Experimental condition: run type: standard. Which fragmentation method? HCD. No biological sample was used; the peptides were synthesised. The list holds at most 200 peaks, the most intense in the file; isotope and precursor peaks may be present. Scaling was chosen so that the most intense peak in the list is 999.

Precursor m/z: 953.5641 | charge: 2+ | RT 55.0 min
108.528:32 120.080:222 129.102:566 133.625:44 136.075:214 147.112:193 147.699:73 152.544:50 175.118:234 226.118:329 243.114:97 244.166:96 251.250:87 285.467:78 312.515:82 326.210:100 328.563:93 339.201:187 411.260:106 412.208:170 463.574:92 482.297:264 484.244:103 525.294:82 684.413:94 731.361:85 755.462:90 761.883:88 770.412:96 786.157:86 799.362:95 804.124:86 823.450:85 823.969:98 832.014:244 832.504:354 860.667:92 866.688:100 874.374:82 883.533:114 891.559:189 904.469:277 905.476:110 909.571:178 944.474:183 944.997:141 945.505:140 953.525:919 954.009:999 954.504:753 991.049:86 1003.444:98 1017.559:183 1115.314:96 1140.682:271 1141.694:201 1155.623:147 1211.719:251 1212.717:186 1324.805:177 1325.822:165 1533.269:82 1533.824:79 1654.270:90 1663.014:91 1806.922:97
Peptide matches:
  TAAPQILAGSLKAPLWLR, fairly confident
Modified residues: none | Formula: C89H148N24O22 | Calculated monoisotopic mass: 1905.1200 Da | Precursor mass error: -3.3 ppm | Bonds covered: 9 of 17 | Measured neutral mass: 1905.114 Da | Residues the ladder does not order: T1-A3, P4-I6, S10-L11, P14-L17
Fragment ions:
175.118: y1
226.118: b3-H2O
339.201: internal PQI
684.413: y5
755.462: y6
823.450: b9
832.014: y15++
883.533: y7
1140.682: y10
1141.694: y10 M+1
1211.719: y11
1212.717: y11 M+1
1324.805: y12
1663.014: y15